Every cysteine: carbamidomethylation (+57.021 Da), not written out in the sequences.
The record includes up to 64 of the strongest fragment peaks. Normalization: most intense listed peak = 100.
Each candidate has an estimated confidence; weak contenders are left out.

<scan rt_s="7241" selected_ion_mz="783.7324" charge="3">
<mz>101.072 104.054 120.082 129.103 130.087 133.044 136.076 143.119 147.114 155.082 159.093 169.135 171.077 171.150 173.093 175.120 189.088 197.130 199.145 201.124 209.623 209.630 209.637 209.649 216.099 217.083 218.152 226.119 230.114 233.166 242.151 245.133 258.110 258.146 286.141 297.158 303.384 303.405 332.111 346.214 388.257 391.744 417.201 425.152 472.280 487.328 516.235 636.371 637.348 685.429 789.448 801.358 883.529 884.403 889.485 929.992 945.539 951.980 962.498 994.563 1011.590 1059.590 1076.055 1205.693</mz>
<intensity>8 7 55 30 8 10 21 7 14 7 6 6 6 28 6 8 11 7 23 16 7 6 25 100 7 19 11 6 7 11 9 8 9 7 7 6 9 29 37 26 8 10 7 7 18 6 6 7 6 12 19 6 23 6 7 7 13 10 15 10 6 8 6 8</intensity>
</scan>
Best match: SEDIADAVTYCIQTPPTVQIK
Certainty: 99%
Mods: only the fixed ones | Molecular formula: C102H165N25O36S | Calculated monoisotopic mass: 2348.1570 Da | Precursor error: +7.8 ppm | Backbone bonds with an ion: 10 of 20 | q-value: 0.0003 | Organism: Drosophila melanogaster
Fragment matches: 332.111 = b3 | 129.103 = y1-H2O | 883.529 = y8 | 136.076 = immonium Y | 217.083 = b2 | 147.114 = y1 | 685.429 = y6 | 189.088 = a2 | 994.563 = y9-NH3 | 391.744 = y7^2 | 133.044 = immonium C(cam) | 258.110 = internal-ADA | 388.257 = y3 | 101.072 = immonium Q | 130.087 = y1-NH3 | 286.141 = internal-DAV | 636.371 = internal-PPTVQI | 425.152 = internal-TYC | 487.328 = y4 | 884.403 = b9-H2O | 516.235 = b5 | 1011.590 = y9

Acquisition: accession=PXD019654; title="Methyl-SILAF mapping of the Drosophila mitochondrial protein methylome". Sample origin: Drosophila melanogaster. Peptides were produced with trypsin as the protease. Fragmentation type: HCD.